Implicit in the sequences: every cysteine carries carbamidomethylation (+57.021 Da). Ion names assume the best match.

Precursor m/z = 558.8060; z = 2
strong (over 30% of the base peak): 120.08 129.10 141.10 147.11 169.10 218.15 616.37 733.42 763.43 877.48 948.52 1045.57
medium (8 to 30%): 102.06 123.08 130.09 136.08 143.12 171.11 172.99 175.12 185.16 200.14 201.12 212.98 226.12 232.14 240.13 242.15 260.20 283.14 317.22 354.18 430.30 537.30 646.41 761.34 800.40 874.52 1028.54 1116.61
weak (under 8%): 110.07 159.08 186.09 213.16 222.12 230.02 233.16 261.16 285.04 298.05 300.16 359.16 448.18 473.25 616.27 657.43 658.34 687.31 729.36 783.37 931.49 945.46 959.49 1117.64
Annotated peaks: y1 = 147.11, y2 = 218.15, y3 = 317.22, y4 = 430.30, y6 = 616.37, y7 = 763.43, y8 = 877.48, y9 = 948.52, y10 = 1045.57, b2 = 169.10, b3 = 240.13, b4 = 354.18, b7 = 687.31, b8 = 800.40, y1-H2O = 129.10, y1-NH3 = 130.09, y2-H2O = 200.14, y2-NH3 = 201.12, y9-NH3 = 931.49, y10-NH3 = 1028.54, b3-H2O = 222.12, b8-NH3 = 783.37, a2 = 141.10, parent = 1116.61, internal VA-CO = 143.12, internal VA = 171.11, internal IV-CO = 185.16, internal AN = 186.09, internal IV = 213.16, internal PAN = 283.14, internal GEI = 300.16, internal NFGE = 448.18, internal PANFGE = 616.27, imm. E = 102.06, imm. F = 120.08
Call: APANFGEIVAK (99%)
Molecular formula: C51H81N13O15
Theoretical neutral mass: 1115.5975 Da
Precursor mass error: -0.1 ppm
Intensity explained: 77%
Backbone bonds with an ion: 9 of 10
Residues whose order the peaks leave open: G6-E7

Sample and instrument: Sample origin: Nicotiana benthamiana. Sample details: material: leaf; extract: streptavidin-enriched biotinylated proteins; treatment: biotin labelling; method: Q Exactive HF, top7; pooled peak list. Protease: trypsin. Fragment peaks have been charge-reduced to 1+ wherever their charge could be determined.